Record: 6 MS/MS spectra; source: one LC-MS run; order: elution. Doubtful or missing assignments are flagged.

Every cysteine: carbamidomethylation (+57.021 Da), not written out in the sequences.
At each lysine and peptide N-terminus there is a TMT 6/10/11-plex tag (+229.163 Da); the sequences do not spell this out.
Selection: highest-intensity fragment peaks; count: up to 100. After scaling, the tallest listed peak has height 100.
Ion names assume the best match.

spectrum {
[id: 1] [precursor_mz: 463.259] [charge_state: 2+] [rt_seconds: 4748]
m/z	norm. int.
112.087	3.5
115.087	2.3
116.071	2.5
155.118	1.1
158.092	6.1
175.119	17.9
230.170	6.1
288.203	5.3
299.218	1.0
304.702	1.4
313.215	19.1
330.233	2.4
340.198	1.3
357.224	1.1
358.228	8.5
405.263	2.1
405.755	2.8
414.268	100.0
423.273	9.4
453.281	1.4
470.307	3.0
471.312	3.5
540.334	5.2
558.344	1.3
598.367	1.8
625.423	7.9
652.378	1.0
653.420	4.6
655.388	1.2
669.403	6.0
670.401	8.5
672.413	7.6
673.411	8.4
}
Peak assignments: nothing assigned
Candidate peptides: not identified

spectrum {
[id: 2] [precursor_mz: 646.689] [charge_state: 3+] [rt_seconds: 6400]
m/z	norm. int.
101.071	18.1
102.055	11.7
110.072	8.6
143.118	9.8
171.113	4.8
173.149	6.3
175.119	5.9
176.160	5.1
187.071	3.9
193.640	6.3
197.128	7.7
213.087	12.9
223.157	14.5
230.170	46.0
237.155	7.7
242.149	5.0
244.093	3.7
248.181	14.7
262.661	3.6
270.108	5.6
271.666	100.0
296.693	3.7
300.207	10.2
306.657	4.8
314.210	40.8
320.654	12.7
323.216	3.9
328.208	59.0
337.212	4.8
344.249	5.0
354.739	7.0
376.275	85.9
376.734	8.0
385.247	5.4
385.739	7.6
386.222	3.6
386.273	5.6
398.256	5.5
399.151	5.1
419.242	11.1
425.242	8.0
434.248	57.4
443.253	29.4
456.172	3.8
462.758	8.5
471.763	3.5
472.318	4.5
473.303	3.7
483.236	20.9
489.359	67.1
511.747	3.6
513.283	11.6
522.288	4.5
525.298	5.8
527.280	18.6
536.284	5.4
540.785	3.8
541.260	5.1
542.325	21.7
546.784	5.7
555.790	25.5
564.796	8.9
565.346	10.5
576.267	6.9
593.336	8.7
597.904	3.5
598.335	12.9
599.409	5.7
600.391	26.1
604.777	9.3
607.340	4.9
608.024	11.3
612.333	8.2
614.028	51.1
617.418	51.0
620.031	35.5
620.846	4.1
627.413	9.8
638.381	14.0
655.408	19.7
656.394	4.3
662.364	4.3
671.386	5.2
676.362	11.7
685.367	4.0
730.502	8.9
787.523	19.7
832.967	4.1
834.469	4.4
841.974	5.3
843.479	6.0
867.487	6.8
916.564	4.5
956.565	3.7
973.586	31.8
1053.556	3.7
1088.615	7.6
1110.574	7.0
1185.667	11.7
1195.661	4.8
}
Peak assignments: {"376.275": "y1 +K", "489.359": "y2 +L", "617.418": "y3 +Q", "730.502": "y4 +L", "787.523": "y5 +G", "916.564": "y6 +E", "973.586": "y7 +G", "386.273": "b1 +R", "193.640": "b1(2+)", "473.303": "b2 +S", "237.155": "b2(2+)", "320.654": "b3(2+) +S(+79.97)", "599.409": "y3-H2O", "600.391": "y3-NH3", "956.565": "y7-NH3", "542.325": "b3-H3PO4", "271.666": "b3-H3PO4(2+)", "655.408": "b4-H3PO4", "328.208": "b4-H3PO4(2+)", "376.734": "b5-H3PO4(2+)", "244.093": "int(GEG)", "101.071": "imm Q", "102.055": "imm E", "230.170": "cleaved tag"}
Candidate peptides: {"RSS(+79.97)LPNGEGLQLK with an M+1 precursor": "probable, 90%"}
PTMs: phosphorylation on S3
Molecular formula: C75[13C]8H144N21[15N]2O27P

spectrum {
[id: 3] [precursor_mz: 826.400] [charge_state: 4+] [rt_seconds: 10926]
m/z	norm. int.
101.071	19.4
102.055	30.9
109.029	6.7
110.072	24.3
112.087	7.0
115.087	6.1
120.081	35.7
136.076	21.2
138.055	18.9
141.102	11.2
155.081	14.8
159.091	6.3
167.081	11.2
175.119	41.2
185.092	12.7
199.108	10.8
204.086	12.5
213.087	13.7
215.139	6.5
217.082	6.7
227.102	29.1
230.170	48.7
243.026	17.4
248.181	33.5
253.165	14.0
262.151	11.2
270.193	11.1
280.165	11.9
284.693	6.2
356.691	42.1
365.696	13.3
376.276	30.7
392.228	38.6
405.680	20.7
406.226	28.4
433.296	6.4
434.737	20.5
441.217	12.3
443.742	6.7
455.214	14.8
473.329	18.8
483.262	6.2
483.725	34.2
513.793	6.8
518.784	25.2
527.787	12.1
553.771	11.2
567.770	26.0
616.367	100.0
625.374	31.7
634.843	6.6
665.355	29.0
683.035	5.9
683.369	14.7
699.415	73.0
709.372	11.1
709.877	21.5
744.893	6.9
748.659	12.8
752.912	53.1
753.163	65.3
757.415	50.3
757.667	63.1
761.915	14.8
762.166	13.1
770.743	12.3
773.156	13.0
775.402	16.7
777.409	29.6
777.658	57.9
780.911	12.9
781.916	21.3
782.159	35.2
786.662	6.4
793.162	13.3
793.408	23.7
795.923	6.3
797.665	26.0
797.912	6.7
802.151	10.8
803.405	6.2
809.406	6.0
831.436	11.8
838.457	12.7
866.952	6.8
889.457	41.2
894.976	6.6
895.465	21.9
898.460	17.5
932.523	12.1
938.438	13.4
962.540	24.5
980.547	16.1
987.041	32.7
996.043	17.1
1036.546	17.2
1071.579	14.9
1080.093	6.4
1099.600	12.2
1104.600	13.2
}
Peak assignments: nothing assigned
Candidate peptides: no reliable match

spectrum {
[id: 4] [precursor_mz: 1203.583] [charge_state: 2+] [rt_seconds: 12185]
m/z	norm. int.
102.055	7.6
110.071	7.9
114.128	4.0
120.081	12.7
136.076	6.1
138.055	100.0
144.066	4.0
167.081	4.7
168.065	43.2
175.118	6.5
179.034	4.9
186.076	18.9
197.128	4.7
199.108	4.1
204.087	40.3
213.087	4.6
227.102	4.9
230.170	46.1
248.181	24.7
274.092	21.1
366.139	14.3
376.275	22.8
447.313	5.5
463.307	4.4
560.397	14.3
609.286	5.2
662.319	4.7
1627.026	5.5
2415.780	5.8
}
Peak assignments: nothing assigned
Candidate peptides: no peptide assigned

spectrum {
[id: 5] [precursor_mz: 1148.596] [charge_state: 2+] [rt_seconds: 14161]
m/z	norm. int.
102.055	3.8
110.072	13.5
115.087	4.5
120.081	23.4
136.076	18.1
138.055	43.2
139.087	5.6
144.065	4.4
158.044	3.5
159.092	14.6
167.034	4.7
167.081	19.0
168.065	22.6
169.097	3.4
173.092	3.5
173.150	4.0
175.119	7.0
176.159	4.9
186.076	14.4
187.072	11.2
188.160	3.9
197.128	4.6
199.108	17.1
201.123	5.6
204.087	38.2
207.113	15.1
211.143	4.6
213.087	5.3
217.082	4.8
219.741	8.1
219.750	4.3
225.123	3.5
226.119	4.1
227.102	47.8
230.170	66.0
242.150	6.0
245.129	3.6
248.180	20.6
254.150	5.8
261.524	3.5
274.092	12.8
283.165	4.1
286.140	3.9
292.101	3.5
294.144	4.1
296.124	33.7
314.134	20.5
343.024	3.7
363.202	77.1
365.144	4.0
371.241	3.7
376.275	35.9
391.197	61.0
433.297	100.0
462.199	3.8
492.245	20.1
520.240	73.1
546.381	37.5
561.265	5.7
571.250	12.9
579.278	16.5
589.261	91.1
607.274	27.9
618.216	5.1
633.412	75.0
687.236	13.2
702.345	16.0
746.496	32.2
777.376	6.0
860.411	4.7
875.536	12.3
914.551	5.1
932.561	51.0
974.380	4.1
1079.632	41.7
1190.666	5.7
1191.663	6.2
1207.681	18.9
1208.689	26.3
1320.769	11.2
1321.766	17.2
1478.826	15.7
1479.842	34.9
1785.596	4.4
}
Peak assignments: {"376.275": "y1 +K", "433.297": "y2 +G", "633.412": "y4 +VT", "875.536": "y6 +LE", "932.561": "y7 +G", "1079.632": "y8 +F", "914.551": "y7-H2O", "1208.689": "y9-H2O", "102.055": "imm E", "120.081": "imm F", "230.170": "cleaved tag"}
Candidate peptides: {"LREM(+15.99)QS(+79.97)FFGLEVTGK": "likely, 70%"}

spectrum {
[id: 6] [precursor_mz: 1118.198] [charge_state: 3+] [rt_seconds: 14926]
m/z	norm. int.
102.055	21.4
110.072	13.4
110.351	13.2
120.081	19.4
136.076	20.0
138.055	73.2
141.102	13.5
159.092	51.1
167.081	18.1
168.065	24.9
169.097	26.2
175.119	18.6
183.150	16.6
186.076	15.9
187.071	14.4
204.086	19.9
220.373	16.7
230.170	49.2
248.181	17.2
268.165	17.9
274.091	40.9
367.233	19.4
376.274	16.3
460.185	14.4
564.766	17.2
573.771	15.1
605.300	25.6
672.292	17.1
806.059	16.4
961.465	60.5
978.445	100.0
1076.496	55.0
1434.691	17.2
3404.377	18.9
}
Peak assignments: nothing assigned
Candidate peptides: no reliable match

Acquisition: The biological source of the sample is Mus musculus. Recorded for this sample: method: TMT labelled, phosphopeptide enrichment, LC-MS/MS. The protease here was trypsin. These are HCD spectra.